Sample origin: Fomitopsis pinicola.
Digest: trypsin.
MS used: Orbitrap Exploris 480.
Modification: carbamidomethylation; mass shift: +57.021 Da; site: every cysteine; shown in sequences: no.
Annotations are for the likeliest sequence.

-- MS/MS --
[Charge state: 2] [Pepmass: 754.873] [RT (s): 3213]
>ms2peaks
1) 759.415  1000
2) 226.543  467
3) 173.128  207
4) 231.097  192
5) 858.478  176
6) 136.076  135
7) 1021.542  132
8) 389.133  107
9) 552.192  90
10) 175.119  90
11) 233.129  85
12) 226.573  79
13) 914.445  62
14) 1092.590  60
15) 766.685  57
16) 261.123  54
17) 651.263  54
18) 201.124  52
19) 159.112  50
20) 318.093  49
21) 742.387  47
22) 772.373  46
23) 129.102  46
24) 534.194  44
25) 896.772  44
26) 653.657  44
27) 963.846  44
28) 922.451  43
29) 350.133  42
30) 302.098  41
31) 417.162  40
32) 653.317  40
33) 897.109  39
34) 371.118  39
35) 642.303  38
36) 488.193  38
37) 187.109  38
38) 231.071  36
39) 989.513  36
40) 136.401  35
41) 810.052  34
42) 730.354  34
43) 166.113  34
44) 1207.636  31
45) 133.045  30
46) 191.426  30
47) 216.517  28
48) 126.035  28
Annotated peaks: [(136.076, "imm(Y)"), (159.112, "a(2)"), (175.119, "y(1)"), (187.109, "b(2)"), (302.098, "internal DDA"), (318.093, "internal SDD"), (350.133, "internal DAY"), (389.133, "internal SDDA"), (417.162, "b(4)"), (488.193, "b(5)"), (651.263, "b(6)"), (653.317, "y(12)-NH3(2+)"), (742.387, "y(7)-NH3"), (759.415, "y(7)"), (858.478, "y(8)"), (1021.542, "y(9)"), (1092.590, "y(10)")]
Peptide call: VSDDAYVPGGPIYR (0.90)
Chemical formula: C68H101N17O22
Theoretical neutral mass: 1507.7307 Da
Intensity explained: 50%
Bond coverage: 6 of 13
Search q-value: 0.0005
Residues the ladder does not order: V1-S2, P8-Y13